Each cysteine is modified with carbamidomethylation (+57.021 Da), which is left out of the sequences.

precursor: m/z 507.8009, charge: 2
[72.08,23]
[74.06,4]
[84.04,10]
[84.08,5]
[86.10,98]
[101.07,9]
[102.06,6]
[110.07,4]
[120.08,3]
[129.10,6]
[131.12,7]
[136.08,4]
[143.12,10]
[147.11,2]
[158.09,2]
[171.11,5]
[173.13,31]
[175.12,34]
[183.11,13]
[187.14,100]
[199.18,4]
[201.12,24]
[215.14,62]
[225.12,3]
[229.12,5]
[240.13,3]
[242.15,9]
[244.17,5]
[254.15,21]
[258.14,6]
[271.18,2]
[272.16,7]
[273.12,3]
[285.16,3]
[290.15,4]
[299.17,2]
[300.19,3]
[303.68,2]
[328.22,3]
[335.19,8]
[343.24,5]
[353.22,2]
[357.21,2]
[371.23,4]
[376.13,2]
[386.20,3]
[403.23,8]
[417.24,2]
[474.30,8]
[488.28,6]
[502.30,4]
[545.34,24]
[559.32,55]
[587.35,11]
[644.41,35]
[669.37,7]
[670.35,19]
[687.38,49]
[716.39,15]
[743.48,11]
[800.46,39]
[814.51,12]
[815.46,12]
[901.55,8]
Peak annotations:
m/z 187.14: a2
m/z 86.10: imm. L/I
m/z 215.14: b2
m/z 559.32: y5
m/z 687.38: y6
m/z 800.46: y7
m/z 175.12: y1
m/z 72.08: imm. V
m/z 670.35: y6-NH3
m/z 84.04: imm. Q-NH3
m/z 101.07: imm. Q
m/z 242.15: int(IQ)
m/z 335.19: y6-H2O++
m/z 403.23: y3
m/z 669.37: y6-H2O
m/z 229.12: int(LD)
m/z 502.30: y4
m/z 74.06: a1
m/z 290.15: y2
m/z 386.20: y3-NH3
m/z 328.22: b3
m/z 285.16: int(QGV)
m/z 273.12: y2-NH3
m/z 299.17: int(IQG)
m/z 158.09: y1-NH3
Proposed sequence: TLIQGVLDR (almost certain, 99%)
Calculated mass: 1013.5869 Da; Error: +0.3 ppm; Intensity explained: 62%; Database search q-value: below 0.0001; Taxon: Streptococcus mutans; Stretches of unproven order: T1-L2
Further peaks fit a co-eluting peptide: LSAVVASVLR, 2+, precursor 507.82. Ions: b2 201.12, b3 272.16, b4 371.23, y4 474.30, y5 545.34, y6 644.41, y7 743.48, y8 814.51, y9 901.55

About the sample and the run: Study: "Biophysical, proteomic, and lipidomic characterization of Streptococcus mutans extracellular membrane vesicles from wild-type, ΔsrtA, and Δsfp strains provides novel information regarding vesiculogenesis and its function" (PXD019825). The sample material stems from Streptococcus mutans serotype C. Sample conditions: material: cytoplasmic membrane; medium: Terleckyj defined medium; genotype: wild type. Proteins were cut into peptides with trypsin. What were the spectra measured on? Q Exactive HF.